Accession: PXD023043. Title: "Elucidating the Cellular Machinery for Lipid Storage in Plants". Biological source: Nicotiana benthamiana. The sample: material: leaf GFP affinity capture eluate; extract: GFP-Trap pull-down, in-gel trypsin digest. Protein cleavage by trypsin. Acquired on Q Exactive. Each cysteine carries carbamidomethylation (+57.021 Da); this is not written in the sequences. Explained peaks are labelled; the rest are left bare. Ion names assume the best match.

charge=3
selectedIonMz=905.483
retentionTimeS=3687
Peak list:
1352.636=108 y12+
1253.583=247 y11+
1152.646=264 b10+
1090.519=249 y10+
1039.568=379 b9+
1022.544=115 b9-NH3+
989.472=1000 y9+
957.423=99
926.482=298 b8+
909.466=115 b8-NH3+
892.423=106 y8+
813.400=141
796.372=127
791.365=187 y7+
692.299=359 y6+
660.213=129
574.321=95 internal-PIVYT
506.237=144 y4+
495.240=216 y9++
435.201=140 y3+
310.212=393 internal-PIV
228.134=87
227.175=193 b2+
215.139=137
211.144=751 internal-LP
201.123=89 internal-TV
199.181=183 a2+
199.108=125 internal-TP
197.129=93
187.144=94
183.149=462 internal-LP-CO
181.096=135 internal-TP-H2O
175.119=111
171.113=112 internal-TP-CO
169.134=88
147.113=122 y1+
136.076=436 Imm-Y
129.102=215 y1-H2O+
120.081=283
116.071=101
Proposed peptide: LLIDNVEELLPIVYTPTVGEACQK
Chance of being right: 0.99
Molecular formula: C122H200N28O39S
Bond coverage: 14 of 23
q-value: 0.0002
Residues whose order the peaks leave open: I3-E8, P11-I12, G19-E20, C22-Q23